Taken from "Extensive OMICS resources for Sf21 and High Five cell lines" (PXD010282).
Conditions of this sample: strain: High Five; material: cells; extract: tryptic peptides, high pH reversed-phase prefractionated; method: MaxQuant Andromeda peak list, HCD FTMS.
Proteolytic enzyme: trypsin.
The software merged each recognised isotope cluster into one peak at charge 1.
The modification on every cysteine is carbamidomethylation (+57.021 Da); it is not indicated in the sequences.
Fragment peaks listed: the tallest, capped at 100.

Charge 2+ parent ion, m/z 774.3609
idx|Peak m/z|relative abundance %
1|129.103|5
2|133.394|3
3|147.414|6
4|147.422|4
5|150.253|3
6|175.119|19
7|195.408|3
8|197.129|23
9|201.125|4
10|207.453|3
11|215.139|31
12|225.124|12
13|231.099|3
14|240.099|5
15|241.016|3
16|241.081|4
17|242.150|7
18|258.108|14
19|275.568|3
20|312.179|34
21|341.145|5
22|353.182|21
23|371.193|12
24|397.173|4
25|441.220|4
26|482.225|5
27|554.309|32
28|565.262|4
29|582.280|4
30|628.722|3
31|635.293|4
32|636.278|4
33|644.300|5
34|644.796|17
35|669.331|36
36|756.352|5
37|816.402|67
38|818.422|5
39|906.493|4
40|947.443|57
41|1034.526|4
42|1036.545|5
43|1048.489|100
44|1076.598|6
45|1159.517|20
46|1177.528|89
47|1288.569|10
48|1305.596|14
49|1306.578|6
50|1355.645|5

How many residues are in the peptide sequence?
The peptide has 12 residues.

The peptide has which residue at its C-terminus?
R = arginine.

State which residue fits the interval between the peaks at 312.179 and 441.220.
gap=129.041; residue=glutamate (E); residue mass=129.043

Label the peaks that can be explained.
175.119  y1
215.139  a2
225.124  b2-H2O
231.099  int(ET)
240.099  int(QE-H2O)
242.150  int(LQ)
258.108  int(QE)
312.179  y2
353.182  b3-H2O
371.193  b3
441.220  y3
482.225  b4-H2O
554.309  y4
644.300  y10-H2O(2+)
644.796  y10-NH3(2+)
669.331  y5
816.402  y6
947.443  y7
1048.489  y8
1159.517  y9-H2O
1177.528  y9
1288.569  y10-NH3
1305.596  y10

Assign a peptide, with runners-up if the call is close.
1. ELQETMFDLEHR (confident, 99%)

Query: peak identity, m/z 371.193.
The peak at m/z 371.193 is the ion b3, which here means the first 3 residues (ELQ), charge 1+.

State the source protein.
GTPase-activating protein (LOC118262393, A0A9R0EFG4, Spodoptera frugiperda), residues 924 to 935; the same sequence is also encoded elsewhere (other genes: 2).

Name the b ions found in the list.
b3.